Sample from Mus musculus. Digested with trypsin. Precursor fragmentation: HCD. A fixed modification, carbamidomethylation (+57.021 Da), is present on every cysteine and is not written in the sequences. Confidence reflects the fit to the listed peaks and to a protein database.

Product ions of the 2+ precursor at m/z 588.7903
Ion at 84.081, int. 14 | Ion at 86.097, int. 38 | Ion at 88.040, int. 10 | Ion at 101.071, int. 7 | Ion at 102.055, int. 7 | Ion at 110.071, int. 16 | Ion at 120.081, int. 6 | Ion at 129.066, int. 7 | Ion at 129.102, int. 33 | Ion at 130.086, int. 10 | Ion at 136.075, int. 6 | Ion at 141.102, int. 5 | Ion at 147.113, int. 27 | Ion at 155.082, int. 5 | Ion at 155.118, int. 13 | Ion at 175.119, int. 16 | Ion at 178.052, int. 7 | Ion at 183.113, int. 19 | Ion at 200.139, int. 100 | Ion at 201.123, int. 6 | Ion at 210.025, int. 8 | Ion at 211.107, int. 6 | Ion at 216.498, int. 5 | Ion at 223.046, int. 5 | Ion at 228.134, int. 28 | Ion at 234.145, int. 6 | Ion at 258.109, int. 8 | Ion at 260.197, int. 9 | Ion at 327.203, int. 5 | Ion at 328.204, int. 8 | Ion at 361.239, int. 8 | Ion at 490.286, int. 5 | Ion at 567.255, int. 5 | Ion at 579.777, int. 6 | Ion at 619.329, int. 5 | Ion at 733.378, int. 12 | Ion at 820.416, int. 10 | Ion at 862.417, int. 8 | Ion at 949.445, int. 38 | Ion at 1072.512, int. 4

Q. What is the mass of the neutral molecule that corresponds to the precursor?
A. 1175.566 Da, calculated as (m/z − 1.00728) × 2.

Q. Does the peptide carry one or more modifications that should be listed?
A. No, none.

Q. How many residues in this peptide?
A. The peptide is 10 residues long.

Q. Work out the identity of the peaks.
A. y1 at 147.113 | y2 at 260.197 | y4 at 490.286 | y5 at 619.329 | y6 at 733.378 | y7 at 862.417 | y8 at 949.445 | b2 at 228.134 | y1-H2O at 129.102 | y1-NH3 at 130.086 | b2-NH3 at 211.107 | a2 at 200.139 | internal-LS-H2O at 183.113 | internal-LS at 201.123 | immonium K-NH3 at 84.081 | immonium L/I at 86.097 | immonium E at 102.055

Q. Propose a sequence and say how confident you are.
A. NLSENEETIK
Estimated confidence: 0.99
Lower-ranked matches: nothing close